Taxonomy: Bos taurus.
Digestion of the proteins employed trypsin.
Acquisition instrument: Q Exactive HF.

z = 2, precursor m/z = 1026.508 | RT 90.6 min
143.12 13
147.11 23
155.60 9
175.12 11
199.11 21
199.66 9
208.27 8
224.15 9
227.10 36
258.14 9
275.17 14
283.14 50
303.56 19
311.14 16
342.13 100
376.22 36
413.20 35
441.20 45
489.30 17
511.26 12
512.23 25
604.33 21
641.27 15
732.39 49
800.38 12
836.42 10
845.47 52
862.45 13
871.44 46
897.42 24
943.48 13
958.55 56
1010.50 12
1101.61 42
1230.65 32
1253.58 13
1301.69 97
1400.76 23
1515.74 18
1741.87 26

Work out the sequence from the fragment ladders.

The precursor is at m/z 1026.508, its charge is 2+, and its neutral mass is 2051.001 Da.

Reading from the C-terminal end, the y series starts at water plus a proton (19.018):
y1 147.11: +128.09 = K
y2 275.17: +128.06 = Q
y3 376.22: +101.05 = T
y4 489.30: +113.08 = L/I
y5 604.33: +115.03 = D
y6 732.39: +128.06 = Q
y7 845.47: +113.08 = L/I
y8 958.55: +113.08 = L/I
y9 1101.61: +143.06 = E(+14.02)
y10 1230.65: +129.04 = E
y11 1301.69: +71.04 = A
y12 1400.76: +99.07 = V
y 1741.87: +341.11 = an unresolved gap
End of the y ladder to MH+: 310.14 = a gap that may be F + Y (this step gives no order)

These singly charged ions give only part of the sequence: {310.14}{341.11}VAEE[Methyl]LLQDLTQK. L = Leu or Ile.

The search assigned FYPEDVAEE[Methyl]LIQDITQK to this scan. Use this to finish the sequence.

The gap of 310.14 is FY, calculated 310.132.
The gap of 341.11 is PED, calculated 341.122.
The whole peptide comes to 2051.010 Da, against 2051.001 measured.

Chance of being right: 85%
Explained peaks:
- y1, 147.11
- int(PE-CO), 199.11
- int(PE), 227.10
- y2-NH3, 258.14
- y2, 275.17
- a2, 283.14
- b2, 311.14
- int(PED), 342.13
- y3, 376.22
- int(PEDV), 441.20
- y4, 489.30
- int(PEDVA), 512.23
- y5, 604.33
- int(PEDVAE), 641.27
- y6, 732.39
- y7, 845.47
- y15-H2O++, 862.45
- y15++, 871.44
- y8, 958.55
- y9, 1101.61
- y10, 1230.65
- y11, 1301.69
- y12, 1400.76
- y15, 1741.87